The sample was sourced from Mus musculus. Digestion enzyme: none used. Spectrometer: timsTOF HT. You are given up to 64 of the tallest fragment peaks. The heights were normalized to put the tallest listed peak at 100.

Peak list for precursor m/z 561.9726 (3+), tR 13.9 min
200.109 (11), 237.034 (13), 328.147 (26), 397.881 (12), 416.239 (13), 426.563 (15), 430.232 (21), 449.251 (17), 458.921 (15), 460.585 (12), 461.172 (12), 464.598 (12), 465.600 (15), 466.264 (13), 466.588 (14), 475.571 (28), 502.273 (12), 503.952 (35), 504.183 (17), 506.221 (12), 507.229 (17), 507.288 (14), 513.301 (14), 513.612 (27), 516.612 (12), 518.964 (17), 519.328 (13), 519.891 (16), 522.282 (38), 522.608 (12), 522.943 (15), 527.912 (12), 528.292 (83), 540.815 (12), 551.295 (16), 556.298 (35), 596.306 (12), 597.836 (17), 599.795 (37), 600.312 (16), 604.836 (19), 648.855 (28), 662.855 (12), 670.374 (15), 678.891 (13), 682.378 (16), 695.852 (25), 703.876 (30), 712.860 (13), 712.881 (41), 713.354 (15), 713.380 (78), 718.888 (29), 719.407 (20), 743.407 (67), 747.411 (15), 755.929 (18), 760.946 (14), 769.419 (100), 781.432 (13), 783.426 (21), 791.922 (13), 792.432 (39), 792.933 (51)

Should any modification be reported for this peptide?
No, there is none to report.

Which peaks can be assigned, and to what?
678.891: y11++, 743.407: y12++ +E, 791.922: y13++ +P, 528.292: y13+++, 328.147: b3+ +TPE, 540.815: b9++, 604.836: b10++ +Q, 712.881: b12++ +SE, 769.419: b13++ +L, 670.374: y11-NH3++, 783.426: y13-NH3++, 703.876: b12-H2O++, 556.298: p-NH3+++

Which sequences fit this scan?
#1 TPENLRLKQQSELQ (confidence 99%)